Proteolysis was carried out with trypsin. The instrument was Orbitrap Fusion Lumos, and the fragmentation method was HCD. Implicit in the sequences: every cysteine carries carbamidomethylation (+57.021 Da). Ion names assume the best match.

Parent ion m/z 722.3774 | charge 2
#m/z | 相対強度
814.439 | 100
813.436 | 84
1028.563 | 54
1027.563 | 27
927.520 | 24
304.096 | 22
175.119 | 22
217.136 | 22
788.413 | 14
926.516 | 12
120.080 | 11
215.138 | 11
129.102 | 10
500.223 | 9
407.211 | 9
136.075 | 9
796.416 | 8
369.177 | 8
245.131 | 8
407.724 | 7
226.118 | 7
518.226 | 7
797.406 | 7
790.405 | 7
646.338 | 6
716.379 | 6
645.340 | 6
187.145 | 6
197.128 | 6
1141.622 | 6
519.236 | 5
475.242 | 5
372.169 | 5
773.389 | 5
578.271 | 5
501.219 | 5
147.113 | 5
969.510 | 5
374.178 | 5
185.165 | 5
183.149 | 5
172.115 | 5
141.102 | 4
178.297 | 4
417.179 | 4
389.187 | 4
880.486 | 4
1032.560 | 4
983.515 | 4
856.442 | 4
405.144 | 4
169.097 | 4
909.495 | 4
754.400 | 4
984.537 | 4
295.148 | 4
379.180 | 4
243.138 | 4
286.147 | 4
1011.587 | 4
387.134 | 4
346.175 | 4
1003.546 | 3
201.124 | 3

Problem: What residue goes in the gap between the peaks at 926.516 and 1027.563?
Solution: The gap amounts to 101.047; the matching residue is threonine (T) at residue mass 101.048.

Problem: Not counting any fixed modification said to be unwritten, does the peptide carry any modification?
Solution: No, there is none to report.

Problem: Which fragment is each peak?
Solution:
y7 813.436
y9 1027.563
b3 304.096
y1 175.119
y8 926.516
b5-H2O 500.223
Imm-Y 136.075
y7-NH3 796.416
internal PAG 226.118
b5 518.226
y6 716.379
y5 645.340
y3 475.242
b10 969.510
b4 417.179
a4 389.187
y8-NH3 909.495
y2-NH3 295.148

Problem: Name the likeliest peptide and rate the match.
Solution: GDMITLPAGIYHR
Probability: 99%

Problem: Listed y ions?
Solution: y1, y3, y5, y6, y7, y8 and y9.